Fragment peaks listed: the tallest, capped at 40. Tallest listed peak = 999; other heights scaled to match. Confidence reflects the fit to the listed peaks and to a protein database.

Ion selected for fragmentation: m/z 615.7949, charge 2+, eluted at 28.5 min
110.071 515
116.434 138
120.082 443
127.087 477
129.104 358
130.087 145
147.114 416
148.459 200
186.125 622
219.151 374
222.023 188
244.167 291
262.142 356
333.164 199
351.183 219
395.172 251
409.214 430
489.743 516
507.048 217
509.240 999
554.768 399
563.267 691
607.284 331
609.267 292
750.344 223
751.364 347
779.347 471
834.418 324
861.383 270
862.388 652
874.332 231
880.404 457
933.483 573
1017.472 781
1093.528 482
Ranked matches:
#1 NVHEQVDFDK [99%]
PTMs: none; Chemical formula: C53H79N15O19; Explained intensity: 54%; Measured neutral mass: 1229.575 Da
Fragment ions: 110.071 [immonium H]; 120.082 [immonium F]; 129.104 [y1-18]; 130.087 [y1-17]; 147.114 [y1]; 186.125 [a2]; 262.142 [y2]; 333.164 [b3-18]; 351.183 [b3]; 395.172 [int HEQ]; 409.214 [y3]; 509.240 [y8^2]; 607.284 [parent-17^2]; 751.364 [y6]; 862.388 [y7-18]; 880.404 [y7]; 1017.472 [y8]

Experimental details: The proteins underwent trypsin digestion. Instrument: Orbitrap Fusion Lumos; fragmentation: HCD.